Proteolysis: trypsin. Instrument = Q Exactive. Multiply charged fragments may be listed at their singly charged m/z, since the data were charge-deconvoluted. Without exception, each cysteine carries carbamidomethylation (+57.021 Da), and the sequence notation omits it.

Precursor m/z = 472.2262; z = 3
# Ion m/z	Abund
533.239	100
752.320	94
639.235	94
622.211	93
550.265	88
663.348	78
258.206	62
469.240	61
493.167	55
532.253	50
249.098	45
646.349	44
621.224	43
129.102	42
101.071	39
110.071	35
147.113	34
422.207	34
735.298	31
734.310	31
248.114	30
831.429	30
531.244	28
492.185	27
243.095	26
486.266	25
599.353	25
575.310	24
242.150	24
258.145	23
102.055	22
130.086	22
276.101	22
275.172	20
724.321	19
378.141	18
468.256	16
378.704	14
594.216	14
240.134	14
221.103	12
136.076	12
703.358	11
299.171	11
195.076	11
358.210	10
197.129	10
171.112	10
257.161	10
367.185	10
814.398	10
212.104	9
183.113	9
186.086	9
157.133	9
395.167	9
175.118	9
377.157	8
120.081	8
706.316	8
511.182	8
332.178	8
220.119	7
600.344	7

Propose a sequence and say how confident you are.
- QHEDELIQM[Oxidation]QK, 0.99

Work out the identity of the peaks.
  101.071 a1+
  102.055 immonium E
  110.071 immonium H
  129.102 y1-H2O+
  130.086 y1-NH3+
  147.113 y1+
  242.150 int IQ
  248.114 b2-H2O+
  249.098 b2-NH3+
  257.161 y2-H2O+
  258.145 y2-NH3+
  275.172 y2+
  276.101 int QM[Oxidation]
  332.178 y5++
  358.210 y3-CH4SO+
  377.157 b3-H2O+
  378.141 b3-NH3+
  395.167 b3+
  422.207 y3+
  486.266 y4-CH4SO+
  492.185 b4-H2O+
  493.167 b4-NH3+
  532.253 y4-H2O+
  533.239 y4-NH3+
  550.265 y4+
  599.353 y5-CH4SO+
  621.224 b5-H2O+
  622.211 b5-NH3+
  639.235 b5+
  663.348 y5+
  724.321 a6+
  734.310 b6-H2O+
  735.298 b6-NH3+
  752.320 b6+

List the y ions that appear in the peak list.
y1, y2, y3, y4 and y5.

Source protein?
Tropomyosin alpha-1 chain (tpm3, A0A8M2B602), residues 38 to 48.

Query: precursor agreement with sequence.
The calculated m/z is 472.2259, so the error is +0.7 ppm.